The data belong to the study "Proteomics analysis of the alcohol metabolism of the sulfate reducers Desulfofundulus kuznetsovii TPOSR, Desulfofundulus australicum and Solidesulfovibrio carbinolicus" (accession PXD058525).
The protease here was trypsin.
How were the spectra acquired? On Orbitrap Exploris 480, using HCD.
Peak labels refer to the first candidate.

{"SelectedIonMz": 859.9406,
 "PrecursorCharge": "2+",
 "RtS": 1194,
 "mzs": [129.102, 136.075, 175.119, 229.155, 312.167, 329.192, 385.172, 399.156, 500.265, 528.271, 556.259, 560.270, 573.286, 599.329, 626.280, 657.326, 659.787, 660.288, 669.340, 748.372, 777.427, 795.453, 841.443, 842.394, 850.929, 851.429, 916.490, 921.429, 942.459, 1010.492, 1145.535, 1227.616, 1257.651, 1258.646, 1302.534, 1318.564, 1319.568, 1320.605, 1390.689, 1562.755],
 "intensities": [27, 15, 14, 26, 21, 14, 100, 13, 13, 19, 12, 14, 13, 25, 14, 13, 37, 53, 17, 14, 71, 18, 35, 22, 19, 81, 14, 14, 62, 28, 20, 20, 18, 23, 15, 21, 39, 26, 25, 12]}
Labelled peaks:
ion	m/z
y1	175.119
y3	329.192
y7	777.427
y14	1562.755
b4	528.271
b5	657.326
b8	942.459
b11	1227.616
b12	1390.689
y3-NH3	312.167
p-H2O++	850.929
p-NH3++	851.429
immonium Y	136.075
Call: RIEEELGDTAIYPGR (0.99)
Calculated mass: 1717.8635 Da | Explained intensity: 37% | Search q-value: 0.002 | Observed mass: 1717.867 Da | Cleavage: one end was not made by the enzyme